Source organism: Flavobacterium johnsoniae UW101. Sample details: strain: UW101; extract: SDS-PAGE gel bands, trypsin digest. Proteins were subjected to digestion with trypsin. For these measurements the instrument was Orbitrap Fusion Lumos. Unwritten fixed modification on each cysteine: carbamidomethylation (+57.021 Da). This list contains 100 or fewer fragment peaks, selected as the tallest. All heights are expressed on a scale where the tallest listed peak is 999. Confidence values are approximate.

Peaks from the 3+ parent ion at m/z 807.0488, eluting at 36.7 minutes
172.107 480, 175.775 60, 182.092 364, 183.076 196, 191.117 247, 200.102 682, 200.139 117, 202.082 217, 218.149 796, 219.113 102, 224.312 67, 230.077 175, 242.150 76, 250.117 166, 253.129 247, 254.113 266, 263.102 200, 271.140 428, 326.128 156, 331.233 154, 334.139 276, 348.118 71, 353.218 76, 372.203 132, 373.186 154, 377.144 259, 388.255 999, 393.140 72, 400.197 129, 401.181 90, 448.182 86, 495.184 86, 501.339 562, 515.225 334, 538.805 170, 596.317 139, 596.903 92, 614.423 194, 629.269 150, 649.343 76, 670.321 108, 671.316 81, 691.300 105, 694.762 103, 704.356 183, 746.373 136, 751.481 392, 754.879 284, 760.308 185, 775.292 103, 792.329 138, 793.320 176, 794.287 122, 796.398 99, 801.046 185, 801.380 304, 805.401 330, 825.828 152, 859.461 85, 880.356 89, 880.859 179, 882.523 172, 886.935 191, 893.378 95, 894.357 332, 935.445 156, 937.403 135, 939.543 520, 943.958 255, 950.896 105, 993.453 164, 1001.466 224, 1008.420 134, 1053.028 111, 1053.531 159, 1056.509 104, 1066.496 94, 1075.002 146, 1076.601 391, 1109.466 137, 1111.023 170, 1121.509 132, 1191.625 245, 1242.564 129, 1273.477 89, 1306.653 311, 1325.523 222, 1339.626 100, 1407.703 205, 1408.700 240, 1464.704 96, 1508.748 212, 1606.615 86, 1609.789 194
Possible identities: {"QAAFDNYTTTDDHGMHIIGLAK": 0.99}
Modified residues: none
Error: -1.2 ppm
Share of listed intensity explained: 80%
Protein's organism: Flavobacterium johnsoniae
Measured neutral mass: 2418.125 Da
Order taken from the database: Q1-A2, A21-K22
Explained peaks: 172.107 a2; 182.092 b2-H2O; 183.076 b2-NH3; 191.117 internal AF-CO; 200.102 b2; 200.139 y2-H2O; 202.082 internal DN-CO; 218.149 y2; 219.113 internal AF; 230.077 internal DN; 242.150 internal GLA; 253.129 b3-H2O; 254.113 b3-NH3; 263.102 internal FD; 271.140 b3; 326.128 internal HGM; 331.233 y3; 334.139 internal AFD; 377.144 internal FDN; 388.255 y4; 393.140 internal DNY; 400.197 b4-H2O; 401.181 b4-NH3; 448.182 internal AFDN; 501.339 y5; 515.225 b5-H2O; 538.805 y10^2; 596.317 y11^2; 614.423 y6; 629.269 b6-H2O; 704.356 y13^2; 751.481 y7; 754.879 y14^2; 760.308 b14-H2O^2; 792.329 b7-H2O; 793.320 b7-NH3; 796.398 y15-H2O^2; 801.046 prec-H2O^3; 801.380 prec-NH3^3; 805.401 y15^2; 825.828 b15-H2O^2; 882.523 y8; 886.935 y16^2; 893.378 b8-H2O; 894.357 b8-NH3; 935.445 y17-NH3^2; 939.543 y9; 943.958 y17^2; 950.896 b17-H2O^2; 1001.466 y18^2; 1066.496 y19-NH3^2; 1075.002 y19^2; 1076.601 y10; 1191.625 y11; 1306.653 y12; 1325.523 b12-H2O; 1407.703 y13; 1408.700 y13 isotope; 1508.748 y14; 1609.789 y15